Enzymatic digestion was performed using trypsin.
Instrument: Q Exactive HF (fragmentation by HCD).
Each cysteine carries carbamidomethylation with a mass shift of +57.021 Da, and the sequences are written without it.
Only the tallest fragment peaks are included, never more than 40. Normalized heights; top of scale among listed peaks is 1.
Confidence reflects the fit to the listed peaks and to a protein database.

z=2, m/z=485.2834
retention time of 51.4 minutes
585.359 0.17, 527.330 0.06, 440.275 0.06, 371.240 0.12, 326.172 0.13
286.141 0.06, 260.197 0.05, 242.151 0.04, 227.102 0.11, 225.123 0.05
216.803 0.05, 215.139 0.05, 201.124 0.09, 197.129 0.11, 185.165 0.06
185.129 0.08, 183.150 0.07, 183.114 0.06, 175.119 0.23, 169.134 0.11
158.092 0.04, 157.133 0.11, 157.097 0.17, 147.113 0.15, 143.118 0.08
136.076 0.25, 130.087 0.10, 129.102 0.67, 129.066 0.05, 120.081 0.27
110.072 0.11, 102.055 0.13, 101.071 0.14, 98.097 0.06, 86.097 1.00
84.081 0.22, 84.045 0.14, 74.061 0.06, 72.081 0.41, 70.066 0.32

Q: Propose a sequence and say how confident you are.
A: GVEVPEVIK [very strong, 98%]

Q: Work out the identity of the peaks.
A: 70.066 (imm. P), 72.081 (imm. V), 84.045 (imm. E-H2O), 84.081 (imm. K-NH3), 86.097 (imm. L/I), 102.055 (imm. E), 129.102 (a2), 130.087 (y1-NH3), 147.113 (y1), 157.097 (b2), 169.134 (int. VP-CO), 197.129 (int. VP), 227.102 (int. PE), 260.197 (y2), 286.141 (b3), 326.172 (int. EVP), 585.359 (y5)

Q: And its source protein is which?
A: Dual oxidase 1 (DUOX1, Q9NRD9), residues 940 to 948.

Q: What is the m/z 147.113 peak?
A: mz=147.113; ion=y1; description=the last residue (K), charge 1+